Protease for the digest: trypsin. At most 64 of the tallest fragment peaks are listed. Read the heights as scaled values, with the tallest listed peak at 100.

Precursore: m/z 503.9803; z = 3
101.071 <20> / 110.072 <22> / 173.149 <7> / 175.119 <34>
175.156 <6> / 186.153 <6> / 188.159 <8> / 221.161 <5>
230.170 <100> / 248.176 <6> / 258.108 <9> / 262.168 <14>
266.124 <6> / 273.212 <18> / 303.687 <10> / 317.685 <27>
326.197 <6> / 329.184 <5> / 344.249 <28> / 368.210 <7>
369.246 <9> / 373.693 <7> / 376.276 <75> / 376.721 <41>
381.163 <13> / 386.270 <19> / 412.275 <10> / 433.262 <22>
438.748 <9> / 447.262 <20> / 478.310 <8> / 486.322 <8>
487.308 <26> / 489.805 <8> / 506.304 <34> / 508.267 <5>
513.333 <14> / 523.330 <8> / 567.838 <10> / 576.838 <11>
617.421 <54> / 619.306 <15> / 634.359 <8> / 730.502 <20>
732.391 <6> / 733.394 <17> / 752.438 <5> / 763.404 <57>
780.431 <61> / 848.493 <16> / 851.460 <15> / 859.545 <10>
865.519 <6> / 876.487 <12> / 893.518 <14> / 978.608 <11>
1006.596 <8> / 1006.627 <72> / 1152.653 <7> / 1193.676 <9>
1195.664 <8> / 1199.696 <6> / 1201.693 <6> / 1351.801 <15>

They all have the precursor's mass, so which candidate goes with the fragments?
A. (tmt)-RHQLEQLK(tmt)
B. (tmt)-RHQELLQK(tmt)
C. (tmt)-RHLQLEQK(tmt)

B

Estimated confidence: 99%
Interpreted peaks: y_1 376.276, y_3 617.421, y_4 730.502, y_5 859.545, b_1 386.270, b_2 523.330, b_2 2+ 262.168, b_3 2+ 326.197, b_4 780.431, b_5 893.518, b_5 2+ 447.262, b_6 1006.596, b_7 2+ 567.838, y_2-H2O 486.322, y_2-NH3 487.308, b_2-NH3 506.304, b_3-NH3 634.359, b_3-NH3 2+ 317.685, b_4-NH3 763.404, b_5-NH3 876.487, b_5-NH3 2+ 438.748, a_4 752.438, a_5 865.519, a_6 978.608, int. QE 258.108, int. HQ 266.124, imm. Q 101.071, imm. H 110.072, intact tag 230.170